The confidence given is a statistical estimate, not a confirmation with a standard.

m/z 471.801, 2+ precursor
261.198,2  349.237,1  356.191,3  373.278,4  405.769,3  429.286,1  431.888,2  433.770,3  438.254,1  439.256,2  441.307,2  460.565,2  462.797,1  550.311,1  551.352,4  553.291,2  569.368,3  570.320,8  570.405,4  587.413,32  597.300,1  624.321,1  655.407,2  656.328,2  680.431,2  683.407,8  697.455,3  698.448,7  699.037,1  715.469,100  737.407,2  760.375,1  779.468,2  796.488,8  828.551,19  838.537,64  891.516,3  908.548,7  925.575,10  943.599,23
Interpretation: NLQK(hib)IIK (prob. 0.90)
Modified residues: hydroxyisobutyrylation on K4
Molecular formula: C43H79N11O12
Theoretical neutral mass: 941.5910 Da
Intensity explained: 57%
Bond coverage: 6 of 6
Organism: Mus musculus
Observed mass: 941.587 Da
Residues the ladder does not order: none
Fragment ions: y5 (715.469), y4 (587.413), y6 (828.551), b4 (570.320), b6 (796.488), b5 (683.407), y5-NH3 (698.448), y3 (373.278), b3 (356.191), internal K(hib)II (441.307), b4-NH3 (553.291), a5 (655.407), b6-NH3 (779.468), precursor-H2O++ (462.797)

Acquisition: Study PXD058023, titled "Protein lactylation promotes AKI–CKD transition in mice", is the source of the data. Sample organism: Mus musculus. Experimental condition: material: kidney. The protein sample was treated with trypsin for digestion. Source instrument: timsTOF Pro. Peaks come from MaxQuant's processed lists, in which most multiply charged fragments are given as 1+.